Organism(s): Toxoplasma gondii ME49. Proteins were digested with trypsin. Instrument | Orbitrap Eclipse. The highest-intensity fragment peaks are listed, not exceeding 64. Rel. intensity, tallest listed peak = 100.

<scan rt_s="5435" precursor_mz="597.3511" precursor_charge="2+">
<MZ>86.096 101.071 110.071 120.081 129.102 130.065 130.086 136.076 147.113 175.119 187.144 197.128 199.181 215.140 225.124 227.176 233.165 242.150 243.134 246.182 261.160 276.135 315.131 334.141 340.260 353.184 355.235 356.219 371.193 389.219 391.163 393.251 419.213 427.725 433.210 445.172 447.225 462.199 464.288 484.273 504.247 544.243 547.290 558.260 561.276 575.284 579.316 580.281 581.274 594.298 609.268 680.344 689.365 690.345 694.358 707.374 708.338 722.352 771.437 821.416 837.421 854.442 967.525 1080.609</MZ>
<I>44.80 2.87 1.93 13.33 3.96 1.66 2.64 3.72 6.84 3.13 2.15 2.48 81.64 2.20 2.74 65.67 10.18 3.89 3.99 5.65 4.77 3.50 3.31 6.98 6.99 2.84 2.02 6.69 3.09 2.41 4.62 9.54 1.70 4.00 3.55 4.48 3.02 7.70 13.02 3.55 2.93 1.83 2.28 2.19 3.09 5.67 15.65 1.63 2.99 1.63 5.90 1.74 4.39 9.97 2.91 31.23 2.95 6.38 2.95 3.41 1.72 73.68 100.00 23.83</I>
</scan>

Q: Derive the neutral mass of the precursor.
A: Mass (neutral) 1192.688 Da, computed as (m/z − 1.00728) × 2.

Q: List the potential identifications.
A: ILLFQDAFVK, probability 0.99

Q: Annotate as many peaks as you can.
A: 86.10: imm L/I | 101.07: imm Q | 120.08: imm F | 129.10: y1-H2O | 130.09: y1-NH3 | 147.11: y1 | 199.18: a2 | 227.18: b2 | 233.17: LF-CO internal | 246.18: y2 | 261.16: LF internal | 276.14: FQ internal | 315.13: QDA internal | 334.14: DAF internal | 340.26: b3 | 389.22: LFQ internal | 391.16: FQD internal | 393.25: y3 | 419.21: y7-NH3++ | 427.73: y7++ | 433.21: DAFV internal | 462.20: FQDA internal | 464.29: y4 | 504.25: LFQD internal | 579.32: y5 | 689.37: y6-H2O | 690.35: y6-NH3 | 707.37: y6 | 837.42: y7-NH3 | 854.44: y7 | 967.53: y8 | 1080.61: y9

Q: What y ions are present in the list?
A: y1, y2, y3, y4, y5, y6, y7, y8 and y9.

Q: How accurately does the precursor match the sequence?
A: Calculated m/z 597.3501 implies an error of +1.7 ppm.

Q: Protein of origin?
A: Uncharacterized protein (TGME49_269290, S8GIN8), residues 213 to 222.

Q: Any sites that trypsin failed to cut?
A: Missed cleavages: none.